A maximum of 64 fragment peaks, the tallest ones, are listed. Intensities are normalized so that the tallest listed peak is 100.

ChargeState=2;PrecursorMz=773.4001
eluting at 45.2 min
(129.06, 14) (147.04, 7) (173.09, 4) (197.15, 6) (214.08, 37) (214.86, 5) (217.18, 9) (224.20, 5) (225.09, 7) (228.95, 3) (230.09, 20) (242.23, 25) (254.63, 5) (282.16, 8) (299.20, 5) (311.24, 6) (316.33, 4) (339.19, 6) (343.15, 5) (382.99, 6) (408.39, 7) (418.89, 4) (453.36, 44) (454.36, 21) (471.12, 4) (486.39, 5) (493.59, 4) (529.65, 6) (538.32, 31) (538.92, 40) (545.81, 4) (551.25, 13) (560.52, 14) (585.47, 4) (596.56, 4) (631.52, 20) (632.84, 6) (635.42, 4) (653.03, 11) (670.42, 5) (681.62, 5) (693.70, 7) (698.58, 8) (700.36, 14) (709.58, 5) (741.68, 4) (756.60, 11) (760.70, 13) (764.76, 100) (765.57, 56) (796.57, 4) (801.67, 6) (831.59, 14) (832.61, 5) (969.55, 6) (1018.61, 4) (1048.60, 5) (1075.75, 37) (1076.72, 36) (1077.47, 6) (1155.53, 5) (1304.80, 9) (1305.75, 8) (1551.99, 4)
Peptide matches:
1. QLGGDPFAEAGEVKK - near certain, 99%
Mods: none | Error: +1.4 ppm | Source protein: 30S ribosomal protein S1 (rpsA, A0A1S1P200) | Position in protein: 445-459 | Neutral mass: 1544.786 Da | Order taken from the database: G4-D5, P6-F7, G11-K15
Ion assignments: 560.52 -> y5, 631.52 -> y6, 760.70 -> y7, 831.59 -> y8, 1075.75 -> y10, 538.32 -> y10^2+, 1304.80 -> y13, 653.03 -> y13^2+, 709.58 -> y14^2+, 242.23 -> b2, 299.20 -> b3, 486.39 -> y4-NH3, 224.20 -> b2-H2O, 282.16 -> b3-NH3, 339.19 -> b4-NH3, 453.36 -> b5-H2O, 551.25 -> b6-NH3, 698.58 -> b7-NH3, 969.55 -> b10-NH3, 1155.53 -> b12-NH3, 700.36 -> b14^2+ or y14-H2O^2+, 764.76 -> parent-H2O^2+, 832.61 -> y8 13C, 1305.75 -> y13 13C

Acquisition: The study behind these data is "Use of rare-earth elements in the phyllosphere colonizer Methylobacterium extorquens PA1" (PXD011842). Derived from Methylorubrum extorquens PA1. Experimental condition: strain: PA1; material: bacterial cells. Protease used: trypsin. Acquired on Orbitrap Fusion with HCD. Expect fragment mass errors of up to 0.5 m/z.